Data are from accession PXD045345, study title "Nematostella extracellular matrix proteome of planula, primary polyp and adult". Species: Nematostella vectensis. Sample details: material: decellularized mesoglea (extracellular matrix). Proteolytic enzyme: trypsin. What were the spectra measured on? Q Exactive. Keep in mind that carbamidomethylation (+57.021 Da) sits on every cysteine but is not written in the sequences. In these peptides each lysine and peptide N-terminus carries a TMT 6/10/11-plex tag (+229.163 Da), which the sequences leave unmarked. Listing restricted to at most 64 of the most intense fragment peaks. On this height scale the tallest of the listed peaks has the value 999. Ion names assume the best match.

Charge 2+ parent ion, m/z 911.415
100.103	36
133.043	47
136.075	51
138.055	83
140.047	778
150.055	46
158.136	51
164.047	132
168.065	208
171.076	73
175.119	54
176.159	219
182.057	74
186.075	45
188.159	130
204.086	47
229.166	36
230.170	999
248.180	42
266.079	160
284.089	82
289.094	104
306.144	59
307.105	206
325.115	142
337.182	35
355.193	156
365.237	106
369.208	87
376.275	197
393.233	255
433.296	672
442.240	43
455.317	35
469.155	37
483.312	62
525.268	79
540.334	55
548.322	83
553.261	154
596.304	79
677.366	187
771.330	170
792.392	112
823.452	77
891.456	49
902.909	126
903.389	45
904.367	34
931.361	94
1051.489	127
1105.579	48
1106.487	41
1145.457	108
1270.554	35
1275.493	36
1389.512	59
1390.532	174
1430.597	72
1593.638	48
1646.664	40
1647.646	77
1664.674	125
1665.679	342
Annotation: imm(C(cam)) 133.043; imm(Y) 136.075; cleaved tag 230.170; a1+ 365.237; y1+ 376.275; b1+ 393.233; y2+ 433.296; a2+ 525.268; y3+ 548.322; b2+ 553.261; y4+ 677.366; b3+ 771.330; y5+ 792.392; y6+ 891.456; b4+ 931.361; y7+ 1051.489; b6+ 1145.457; b8+ 1389.512
Top hit: YCW[+31.9898]CVDEDGK
P(correct): 90%
Modifications: dioxidation on W3; Monoisotopic mass: 1820.8115 Da; Explained intensity: 43%; Cleavages seen: 9 of 9; Neutral mass: 1820.815 Da